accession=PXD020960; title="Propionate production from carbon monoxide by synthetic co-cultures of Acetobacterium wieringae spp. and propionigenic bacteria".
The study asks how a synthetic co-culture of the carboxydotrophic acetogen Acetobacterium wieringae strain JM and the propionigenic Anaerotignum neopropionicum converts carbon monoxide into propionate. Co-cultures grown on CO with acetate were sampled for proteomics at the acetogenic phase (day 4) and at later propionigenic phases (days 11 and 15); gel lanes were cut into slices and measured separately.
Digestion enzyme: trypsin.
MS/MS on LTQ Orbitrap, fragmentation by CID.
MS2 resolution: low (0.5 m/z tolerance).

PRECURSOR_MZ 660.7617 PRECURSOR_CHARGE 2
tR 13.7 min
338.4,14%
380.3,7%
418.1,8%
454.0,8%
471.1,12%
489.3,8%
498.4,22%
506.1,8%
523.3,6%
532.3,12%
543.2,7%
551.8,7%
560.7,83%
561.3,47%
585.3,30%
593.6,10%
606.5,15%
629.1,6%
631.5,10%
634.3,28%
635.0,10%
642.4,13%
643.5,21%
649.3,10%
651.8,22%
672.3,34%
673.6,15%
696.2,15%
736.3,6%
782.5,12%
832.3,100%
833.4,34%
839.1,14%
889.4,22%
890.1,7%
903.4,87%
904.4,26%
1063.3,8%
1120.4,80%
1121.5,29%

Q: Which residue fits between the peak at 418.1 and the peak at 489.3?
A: The step is 71.2; alanine (A) has residue mass 71.0 and matches it.

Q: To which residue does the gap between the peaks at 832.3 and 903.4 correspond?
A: The gap is 71.1, which matches alanine (A), residue mass 71.0.

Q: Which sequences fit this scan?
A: SIGC[Carbamidomethyl]AC[Carbamidomethyl]SSC[Carbamidomethyl]YR
Chance of being right: 0.99

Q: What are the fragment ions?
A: y2 +YR = 338.4, y3 +C[Carbamidomethyl] = 498.4, y4 +S = 585.3, y5 +S = 672.3, y6 +C[Carbamidomethyl] = 832.3, y7 +A = 903.4, y8 2+ +C[Carbamidomethyl] = 532.3, y9 +G = 1120.4, y9 2+ = 560.7, b4 = 418.1, b5 +A = 489.3, b6 +C[Carbamidomethyl] = 649.3, b7 +S = 736.3, y8-H2O 2+ = 523.3, y9-H2O 2+ = 551.8, p-H2O 2+ = 651.8, y6 M+1 = 833.4, y7 M+1 = 904.4, y9 M+1 = 1121.5

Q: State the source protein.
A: Chemotaxis protein CheW (LNN31_11270, A0ABY6HAL1, Acetobacterium wieringae), residues 640 to 650 (shared; other genes: 2).

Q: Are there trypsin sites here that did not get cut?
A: None were missed.

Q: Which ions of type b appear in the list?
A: b4, b5, b6 and b7.

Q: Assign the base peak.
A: At m/z 832.3 the ion is y6, which denotes the last 6 residues (CSSCYR), charge 1+.